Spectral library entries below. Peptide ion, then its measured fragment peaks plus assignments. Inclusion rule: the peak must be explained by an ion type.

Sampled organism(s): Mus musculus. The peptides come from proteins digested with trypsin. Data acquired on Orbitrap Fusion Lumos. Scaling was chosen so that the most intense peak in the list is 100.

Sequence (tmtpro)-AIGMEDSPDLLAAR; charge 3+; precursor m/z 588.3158
158.092,7% (y1-NH3)
161.074,4% (int. GM-CO)
175.119,24% (y1)
185.092,6% (int. SP)
189.069,3% (int. GM)
213.087,22% (int. PD)
227.066,10% (int. ED-H2O)
229.129,6% (y2-NH3)
245.076,5% (int. ED)
246.156,6% (y2)
300.119,4% (int. DSP)
300.166,5% (y3-NH3)
305.214,17% (whole tag)
317.193,18% (y3)
326.171,14% (int. PDL)
348.256,13% (a1)
376.251,52% (b1)
430.277,23% (y4)
439.255,3% (int. PDLL)
461.340,7% (a2)
489.335,37% (b2)
543.361,55% (y5)
546.357,100% (b3)
649.402,13% (a4)
658.388,38% (y6)
677.397,36% (b4)
755.440,70% (y7)
806.439,12% (b5)
842.472,24% (y8)
921.466,16% (b6)
939.487,5% (y9-H2O)
957.498,22% (y9)
1008.496,6% (b7)
1068.530,7% (y10-H2O)
1086.540,8% (y10)
Confidence in the match: 99%

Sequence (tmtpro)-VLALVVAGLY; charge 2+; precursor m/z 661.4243
136.075,5% (Imm-Y)
143.118,7% (int. VA-CO)
171.113,6% (int. VA)
171.149,1% (int. VV-CO)
182.081,6% (y1)
199.144,1% (int. VV)
228.134,6% (int. VAG)
242.150,2% (int. AGL)
295.165,3% (y2)
305.214,4% (whole tag)
376.287,3% (a1)
404.282,11% (b1)
517.366,10% (b2)
588.403,45% (b3)
673.492,3% (a4)
701.487,100% (b4)
772.560,3% (a5)
800.555,79% (b5)
899.623,6% (b6)
970.659,2% (b7)
1027.681,2% (b8)
Confidence in the match: 99%

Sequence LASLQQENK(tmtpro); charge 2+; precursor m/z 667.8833
157.133,34% (a2)
159.076,10% (int. AS)
173.128,75% (int. SL-CO)
185.128,90% (b2)
201.123,28% (int. SL)
242.149,30% (int. LQ)
254.149,100% (b3-H2O)
257.124,17% (int. QQ)
272.160,78% (b3)
305.214,64% (whole tag)
311.171,7% (int. SLQ-H2O)
329.181,15% (int. SLQ)
367.233,17% (b4-H2O)
402.729,9% (y4-H2O(2+))
451.319,85% (y1)
466.759,13% (y5-H2O(2+))
548.335,12% (y2-NH3)
565.361,87% (y2)
676.393,18% (y3-H2O)
677.377,9% (y3-NH3)
694.404,73% (y3)
804.450,11% (y4-H2O)
805.435,35% (y4-NH3)
822.461,38% (y4)
932.509,7% (y5-H2O)
933.493,26% (y5-NH3)
950.518,10% (y5)
Confidence in the match: 99%